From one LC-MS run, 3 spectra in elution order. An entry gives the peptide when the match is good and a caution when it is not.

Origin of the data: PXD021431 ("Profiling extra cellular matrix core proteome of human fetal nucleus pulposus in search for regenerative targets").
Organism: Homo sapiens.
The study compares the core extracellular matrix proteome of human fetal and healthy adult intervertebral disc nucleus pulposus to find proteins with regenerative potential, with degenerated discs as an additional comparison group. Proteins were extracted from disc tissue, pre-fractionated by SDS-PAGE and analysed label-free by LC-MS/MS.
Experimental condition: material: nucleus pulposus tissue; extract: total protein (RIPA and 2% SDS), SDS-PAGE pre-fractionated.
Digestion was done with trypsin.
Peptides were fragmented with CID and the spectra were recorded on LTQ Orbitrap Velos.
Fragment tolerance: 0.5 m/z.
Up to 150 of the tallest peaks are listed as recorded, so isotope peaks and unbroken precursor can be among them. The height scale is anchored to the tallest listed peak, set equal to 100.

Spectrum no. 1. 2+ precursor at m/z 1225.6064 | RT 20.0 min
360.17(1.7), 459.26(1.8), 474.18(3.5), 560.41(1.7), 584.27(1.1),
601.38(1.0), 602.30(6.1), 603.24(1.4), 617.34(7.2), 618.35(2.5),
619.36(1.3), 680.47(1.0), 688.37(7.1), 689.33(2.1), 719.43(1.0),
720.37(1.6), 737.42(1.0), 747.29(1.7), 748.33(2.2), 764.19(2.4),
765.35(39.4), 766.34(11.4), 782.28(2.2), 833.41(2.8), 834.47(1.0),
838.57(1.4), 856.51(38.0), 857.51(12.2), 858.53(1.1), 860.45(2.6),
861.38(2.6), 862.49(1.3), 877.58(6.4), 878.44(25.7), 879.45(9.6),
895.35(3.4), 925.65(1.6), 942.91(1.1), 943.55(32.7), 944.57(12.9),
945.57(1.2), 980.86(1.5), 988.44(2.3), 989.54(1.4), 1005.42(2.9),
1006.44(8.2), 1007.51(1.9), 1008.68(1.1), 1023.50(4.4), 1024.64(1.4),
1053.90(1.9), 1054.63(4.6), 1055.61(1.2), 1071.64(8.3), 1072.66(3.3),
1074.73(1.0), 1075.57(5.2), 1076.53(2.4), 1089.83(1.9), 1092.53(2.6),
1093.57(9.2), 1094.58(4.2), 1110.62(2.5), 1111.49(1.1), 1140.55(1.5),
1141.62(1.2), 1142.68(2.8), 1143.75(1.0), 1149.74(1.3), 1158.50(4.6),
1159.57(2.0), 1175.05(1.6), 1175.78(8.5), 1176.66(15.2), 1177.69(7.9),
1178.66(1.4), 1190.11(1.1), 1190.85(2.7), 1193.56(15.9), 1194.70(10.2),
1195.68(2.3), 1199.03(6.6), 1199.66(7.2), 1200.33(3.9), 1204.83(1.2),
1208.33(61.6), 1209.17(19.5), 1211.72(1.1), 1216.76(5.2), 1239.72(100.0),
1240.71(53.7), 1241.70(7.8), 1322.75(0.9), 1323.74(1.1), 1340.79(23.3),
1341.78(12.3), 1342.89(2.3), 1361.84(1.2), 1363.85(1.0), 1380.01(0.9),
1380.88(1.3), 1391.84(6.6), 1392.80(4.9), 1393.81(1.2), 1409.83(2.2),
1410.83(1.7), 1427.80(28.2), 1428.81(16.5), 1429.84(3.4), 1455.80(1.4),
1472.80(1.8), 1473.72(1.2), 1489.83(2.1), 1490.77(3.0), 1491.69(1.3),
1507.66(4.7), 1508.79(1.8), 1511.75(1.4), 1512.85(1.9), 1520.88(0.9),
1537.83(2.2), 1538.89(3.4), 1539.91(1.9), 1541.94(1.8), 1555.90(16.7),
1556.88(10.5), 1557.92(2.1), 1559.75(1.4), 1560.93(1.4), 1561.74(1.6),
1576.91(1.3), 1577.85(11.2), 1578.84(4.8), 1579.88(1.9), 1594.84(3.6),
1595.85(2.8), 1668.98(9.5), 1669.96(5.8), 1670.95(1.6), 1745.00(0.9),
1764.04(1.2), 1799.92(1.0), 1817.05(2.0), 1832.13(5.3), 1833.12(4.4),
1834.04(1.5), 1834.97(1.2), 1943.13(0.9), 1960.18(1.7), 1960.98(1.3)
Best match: none found

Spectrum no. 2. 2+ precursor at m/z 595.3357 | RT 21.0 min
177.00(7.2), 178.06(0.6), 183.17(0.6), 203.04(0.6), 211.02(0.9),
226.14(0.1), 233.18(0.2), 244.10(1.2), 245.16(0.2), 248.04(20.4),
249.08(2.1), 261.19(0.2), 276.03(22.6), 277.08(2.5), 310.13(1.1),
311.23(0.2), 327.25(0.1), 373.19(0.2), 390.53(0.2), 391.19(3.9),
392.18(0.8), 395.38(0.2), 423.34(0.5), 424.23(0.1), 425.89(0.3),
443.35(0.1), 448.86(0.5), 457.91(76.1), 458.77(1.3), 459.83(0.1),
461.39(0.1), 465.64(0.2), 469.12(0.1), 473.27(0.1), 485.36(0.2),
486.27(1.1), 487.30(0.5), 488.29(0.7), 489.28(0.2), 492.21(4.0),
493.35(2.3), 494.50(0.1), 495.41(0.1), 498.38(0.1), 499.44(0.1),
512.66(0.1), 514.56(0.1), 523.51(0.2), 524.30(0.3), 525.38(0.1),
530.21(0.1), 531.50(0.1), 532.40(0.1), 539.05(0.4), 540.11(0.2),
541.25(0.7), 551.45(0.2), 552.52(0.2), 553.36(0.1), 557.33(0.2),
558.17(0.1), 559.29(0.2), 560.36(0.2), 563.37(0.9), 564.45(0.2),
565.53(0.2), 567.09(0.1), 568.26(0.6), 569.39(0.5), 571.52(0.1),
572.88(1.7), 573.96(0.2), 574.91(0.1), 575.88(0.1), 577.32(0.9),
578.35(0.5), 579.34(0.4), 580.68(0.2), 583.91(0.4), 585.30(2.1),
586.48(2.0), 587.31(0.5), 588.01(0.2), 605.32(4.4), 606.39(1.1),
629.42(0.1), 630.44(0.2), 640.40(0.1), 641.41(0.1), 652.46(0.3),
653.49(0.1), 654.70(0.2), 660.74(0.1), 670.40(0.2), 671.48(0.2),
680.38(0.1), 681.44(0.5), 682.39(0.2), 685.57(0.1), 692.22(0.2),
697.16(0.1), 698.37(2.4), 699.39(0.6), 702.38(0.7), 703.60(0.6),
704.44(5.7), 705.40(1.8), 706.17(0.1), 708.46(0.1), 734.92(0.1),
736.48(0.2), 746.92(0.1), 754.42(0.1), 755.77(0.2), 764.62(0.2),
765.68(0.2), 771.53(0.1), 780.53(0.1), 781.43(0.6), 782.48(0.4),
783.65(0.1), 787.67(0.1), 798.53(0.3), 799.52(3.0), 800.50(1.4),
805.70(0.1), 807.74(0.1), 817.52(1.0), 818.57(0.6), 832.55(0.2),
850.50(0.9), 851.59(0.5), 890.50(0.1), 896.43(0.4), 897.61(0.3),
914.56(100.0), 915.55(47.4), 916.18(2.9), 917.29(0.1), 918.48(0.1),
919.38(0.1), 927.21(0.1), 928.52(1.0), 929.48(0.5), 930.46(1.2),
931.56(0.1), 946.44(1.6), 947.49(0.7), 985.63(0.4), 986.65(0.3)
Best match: (+57.02)-FAPIVLTM(+15.99)PK
Conf.: good
Modifications: carbamidomethylation on the N-terminus and oxidation on M8
Protein: Cartilage intermediate layer protein 1 (CILP, O75339)
Organism: Homo sapiens
Peak identities: a1 (177.00), a2 (248.04), b2 (276.03), y3 (391.19), y3 13C (392.18), y8++ (457.91), y4 (492.21), b5 (585.30), y5 (605.32), y5 13C (606.39), b6 (698.37), b6 13C (699.39), y6 (704.44), y6 13C (705.40), y8 (914.56), y8 13C (915.55)

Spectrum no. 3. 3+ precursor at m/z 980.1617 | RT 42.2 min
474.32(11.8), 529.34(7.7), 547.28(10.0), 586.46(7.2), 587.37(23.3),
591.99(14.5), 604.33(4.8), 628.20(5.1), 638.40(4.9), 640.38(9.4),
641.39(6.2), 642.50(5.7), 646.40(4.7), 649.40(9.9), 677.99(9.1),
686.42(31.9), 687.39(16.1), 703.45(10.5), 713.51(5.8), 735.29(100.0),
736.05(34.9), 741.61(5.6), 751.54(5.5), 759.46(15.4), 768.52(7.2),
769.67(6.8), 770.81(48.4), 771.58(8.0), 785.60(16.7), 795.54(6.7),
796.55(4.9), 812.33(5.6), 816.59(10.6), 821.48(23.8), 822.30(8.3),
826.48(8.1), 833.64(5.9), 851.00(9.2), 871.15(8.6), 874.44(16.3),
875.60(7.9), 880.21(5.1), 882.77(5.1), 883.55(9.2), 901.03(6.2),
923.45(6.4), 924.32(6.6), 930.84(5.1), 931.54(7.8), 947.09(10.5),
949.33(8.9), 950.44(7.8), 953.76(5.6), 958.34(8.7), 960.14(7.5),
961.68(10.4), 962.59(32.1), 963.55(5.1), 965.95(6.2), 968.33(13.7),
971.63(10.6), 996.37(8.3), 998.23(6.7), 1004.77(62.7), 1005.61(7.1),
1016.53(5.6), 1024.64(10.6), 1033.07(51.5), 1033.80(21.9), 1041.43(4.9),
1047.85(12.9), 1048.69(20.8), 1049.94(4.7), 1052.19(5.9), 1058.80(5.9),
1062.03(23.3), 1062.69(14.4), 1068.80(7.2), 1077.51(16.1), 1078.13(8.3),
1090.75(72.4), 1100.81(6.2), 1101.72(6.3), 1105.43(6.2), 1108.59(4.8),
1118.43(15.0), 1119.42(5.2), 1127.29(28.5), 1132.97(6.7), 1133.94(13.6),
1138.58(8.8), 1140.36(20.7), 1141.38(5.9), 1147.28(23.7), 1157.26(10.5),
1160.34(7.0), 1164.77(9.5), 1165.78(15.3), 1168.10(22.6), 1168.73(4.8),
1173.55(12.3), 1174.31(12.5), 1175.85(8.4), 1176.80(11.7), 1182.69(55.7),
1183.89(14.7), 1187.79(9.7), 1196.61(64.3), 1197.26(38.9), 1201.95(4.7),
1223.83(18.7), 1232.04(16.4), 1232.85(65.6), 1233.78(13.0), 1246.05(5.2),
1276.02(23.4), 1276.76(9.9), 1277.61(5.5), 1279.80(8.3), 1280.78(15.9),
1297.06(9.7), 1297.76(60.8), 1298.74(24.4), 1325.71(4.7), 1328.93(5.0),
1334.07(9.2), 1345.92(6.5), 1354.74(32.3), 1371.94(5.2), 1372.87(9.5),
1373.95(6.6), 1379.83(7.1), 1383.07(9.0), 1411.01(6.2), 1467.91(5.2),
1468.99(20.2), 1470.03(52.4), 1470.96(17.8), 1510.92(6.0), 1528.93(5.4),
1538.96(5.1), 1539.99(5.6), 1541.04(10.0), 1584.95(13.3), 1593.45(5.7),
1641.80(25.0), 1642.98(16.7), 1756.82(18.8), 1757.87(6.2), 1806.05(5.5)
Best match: AFQTVVLDPE(+57.02)GDAQIDPNWVVLNQGR
Conf.: speculative
Other contenders: (+57.02)-AFQTVVLDPEGDAQIDPNWVVLNQGR [speculative]; AFQTVVLDPEGD(+57.02)AQIDPNWVVLNQGR [speculative]
Peak identities, assuming the first: y4 (474.32), b5-H2O (529.34), b5 (547.28), y5 (587.37), y10++ (591.99), b6 (646.40), y11++ (649.40), y6 (686.42), y6 13C (687.39), b7 (759.46), y7-NH3 (768.52), y7 (785.60), b15++ (821.48), b8 (874.44), b8 13C (875.60), y8 or b9 (971.63), y18++ (1033.07), b19++ (1077.51), y19++ (1090.75), b20++ (1127.29), y20++ (1147.28), b21++ (1176.80), y10 (1182.69), y21-H2O++ (1187.79), y21++ (1196.61), y11 (1297.76), y11 13C (1298.74), y13 (1538.96), y13 13C (1539.99), b15 (1641.80), b15 13C (1642.98), b16 (1756.82), b16 13C (1757.87)